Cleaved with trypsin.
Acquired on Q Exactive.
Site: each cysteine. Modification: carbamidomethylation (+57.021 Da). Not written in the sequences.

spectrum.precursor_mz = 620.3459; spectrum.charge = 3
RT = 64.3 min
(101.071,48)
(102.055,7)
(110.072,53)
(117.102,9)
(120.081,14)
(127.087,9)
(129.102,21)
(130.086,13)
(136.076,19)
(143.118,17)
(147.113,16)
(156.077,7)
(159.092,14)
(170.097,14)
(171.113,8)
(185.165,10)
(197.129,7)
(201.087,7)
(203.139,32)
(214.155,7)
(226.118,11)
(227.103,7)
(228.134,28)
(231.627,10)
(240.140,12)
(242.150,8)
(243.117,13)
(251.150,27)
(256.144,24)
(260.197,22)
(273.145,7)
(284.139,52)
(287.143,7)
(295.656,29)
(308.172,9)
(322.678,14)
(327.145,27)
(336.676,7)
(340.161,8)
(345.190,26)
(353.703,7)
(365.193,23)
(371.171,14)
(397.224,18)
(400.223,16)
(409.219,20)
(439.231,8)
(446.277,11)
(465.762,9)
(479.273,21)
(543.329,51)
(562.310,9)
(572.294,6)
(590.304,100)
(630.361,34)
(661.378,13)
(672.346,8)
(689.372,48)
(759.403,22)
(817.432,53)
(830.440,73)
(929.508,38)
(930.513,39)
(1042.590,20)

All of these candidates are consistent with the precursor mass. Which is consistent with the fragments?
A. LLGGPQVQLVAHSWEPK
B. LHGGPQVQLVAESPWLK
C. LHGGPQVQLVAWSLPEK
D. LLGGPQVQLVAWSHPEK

It's B: LHGGPQVQLVAESPWLK. The b and y ion matches total 1 for A, 21 for B, 17 for C and 1 for D.

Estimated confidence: very strong, 99%
Interpreted peaks: 101.071 [imm(Q)], 102.055 [imm(E)], 110.072 [imm(H)], 129.102 [y1-18], 130.086 [y1-17], 143.118 [VA-28 internal], 147.113 [y1], 159.092 [imm(W)], 171.113 [VA internal], 201.087 [AE internal], 214.155 [QL-28 internal], 226.118 [PQ internal], 228.134 [QV internal], 231.627 [b5^2], 242.150 [QL internal], 251.150 [b2], 256.144 [PW-28 internal], 260.197 [y2], 284.139 [PW internal], 287.143 [b6-17^2], 295.656 [b6^2], 308.172 [b3], 336.676 [b7-17^2], 340.161 [GGPQ internal], 345.190 [b7^2], 365.193 [b4], 371.171 [SPW internal], 397.224 [PWL internal], 409.219 [b8^2], 446.277 [y3], 465.762 [b9^2], 543.329 [y4], 562.310 [a6], 572.294 [b6-18], 590.304 [b6], 630.361 [y5], 661.378 [a7], 672.346 [b7-17], 689.372 [b7], 759.403 [y6], 817.432 [b8], 830.440 [y7], 929.508 [y8], 930.513 [b9], 1042.590 [y9]